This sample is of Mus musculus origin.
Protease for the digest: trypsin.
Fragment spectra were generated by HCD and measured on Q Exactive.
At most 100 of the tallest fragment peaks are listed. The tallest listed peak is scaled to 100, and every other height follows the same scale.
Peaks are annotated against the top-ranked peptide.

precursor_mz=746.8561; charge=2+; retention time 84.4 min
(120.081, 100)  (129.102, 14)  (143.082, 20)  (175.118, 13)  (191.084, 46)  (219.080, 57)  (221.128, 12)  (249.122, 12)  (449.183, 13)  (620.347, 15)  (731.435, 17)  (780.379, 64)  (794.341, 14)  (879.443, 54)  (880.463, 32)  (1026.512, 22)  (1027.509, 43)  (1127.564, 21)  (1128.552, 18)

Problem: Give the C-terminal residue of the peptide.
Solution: Residue: arginine (R).

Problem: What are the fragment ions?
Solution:
m/z 120.081: F immonium
m/z 175.118: y1
m/z 191.084: a2
m/z 219.080: b2
m/z 221.128: internal FT-28
m/z 249.122: internal FT
m/z 449.183: b4-18
m/z 620.347: y5
m/z 780.379: y6
m/z 879.443: y7
m/z 1026.512: y8
m/z 1127.564: y9

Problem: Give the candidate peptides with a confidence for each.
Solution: SMFTFVC[Carbamidomethyl]GQLFR (confident)

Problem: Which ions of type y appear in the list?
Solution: y1, y5, y6, y7, y8 and y9.

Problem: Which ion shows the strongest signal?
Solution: The peak at m/z 120.081 is F immonium: the immonium ion of phenylalanine.

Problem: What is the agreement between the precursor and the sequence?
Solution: Theoretical m/z 746.8574; mass error -1.8 ppm.